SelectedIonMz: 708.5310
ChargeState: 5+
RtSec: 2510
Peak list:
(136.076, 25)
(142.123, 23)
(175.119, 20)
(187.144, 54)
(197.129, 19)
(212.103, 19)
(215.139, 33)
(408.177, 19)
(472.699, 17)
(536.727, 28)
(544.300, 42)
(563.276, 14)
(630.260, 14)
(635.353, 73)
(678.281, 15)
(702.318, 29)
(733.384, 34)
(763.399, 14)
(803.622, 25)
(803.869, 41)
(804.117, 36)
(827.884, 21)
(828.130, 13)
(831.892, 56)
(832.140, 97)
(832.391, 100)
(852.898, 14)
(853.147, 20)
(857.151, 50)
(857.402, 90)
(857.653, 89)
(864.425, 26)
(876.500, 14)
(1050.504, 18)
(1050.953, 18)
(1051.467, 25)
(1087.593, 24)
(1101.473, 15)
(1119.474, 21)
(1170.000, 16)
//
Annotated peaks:
635.353,y5
187.144,a2
544.300,y9^2+
215.139,b2
136.076,Imm-Y
1087.593,y9
175.119,y1
197.129,b2-18
876.500,y7
Best hit: ITLYEDRGFQGRHYEC(+57.02)SSDHPNLQPYLSR
Confidence in the match: low
Neutral mass: 3537.619 Da

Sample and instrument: The sample comes from Homo sapiens. The study quantifies dehydroalanine and dehydrobutyrine modifications on human lens proteins as a function of donor age and age-related nuclear cataract. Lenses from donors of different age groups, with or without cataract, were dissected into regions and fractionated by solubility before label-free proteomics. The sample: material: lens fiber cells; extract: urea-insoluble fraction; lens region: outer nucleus. The sample was digested using trypsin. Mass spectrometer Q Exactive, fragmentation HCD.